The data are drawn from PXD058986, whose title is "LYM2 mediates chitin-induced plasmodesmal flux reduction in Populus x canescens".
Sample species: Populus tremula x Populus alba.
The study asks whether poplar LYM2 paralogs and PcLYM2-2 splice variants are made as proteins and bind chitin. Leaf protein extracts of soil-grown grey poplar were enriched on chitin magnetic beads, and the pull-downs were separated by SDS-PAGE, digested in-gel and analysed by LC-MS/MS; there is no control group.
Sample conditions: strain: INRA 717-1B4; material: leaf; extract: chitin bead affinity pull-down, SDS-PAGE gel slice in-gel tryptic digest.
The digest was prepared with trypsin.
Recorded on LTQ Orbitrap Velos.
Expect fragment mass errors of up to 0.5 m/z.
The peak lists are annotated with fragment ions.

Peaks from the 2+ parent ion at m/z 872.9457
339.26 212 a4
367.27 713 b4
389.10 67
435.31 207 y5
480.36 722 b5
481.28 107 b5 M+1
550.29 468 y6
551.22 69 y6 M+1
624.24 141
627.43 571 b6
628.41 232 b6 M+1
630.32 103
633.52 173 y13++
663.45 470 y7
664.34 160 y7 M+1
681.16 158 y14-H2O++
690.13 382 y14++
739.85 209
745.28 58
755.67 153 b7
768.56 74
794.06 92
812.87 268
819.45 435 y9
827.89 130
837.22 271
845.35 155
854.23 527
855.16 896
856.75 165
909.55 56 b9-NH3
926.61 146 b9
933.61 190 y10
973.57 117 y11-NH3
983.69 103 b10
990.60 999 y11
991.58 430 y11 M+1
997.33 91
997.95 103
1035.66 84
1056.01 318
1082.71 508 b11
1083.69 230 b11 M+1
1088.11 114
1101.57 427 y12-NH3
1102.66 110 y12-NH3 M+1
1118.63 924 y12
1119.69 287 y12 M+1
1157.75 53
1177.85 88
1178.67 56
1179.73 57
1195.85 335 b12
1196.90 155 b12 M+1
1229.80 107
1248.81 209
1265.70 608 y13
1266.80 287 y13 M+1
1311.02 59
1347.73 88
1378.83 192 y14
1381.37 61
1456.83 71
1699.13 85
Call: LN[Ammonia-loss]GVLFQGNGVIDGSGSK (0.70)
Measured neutral mass: 1743.877 Da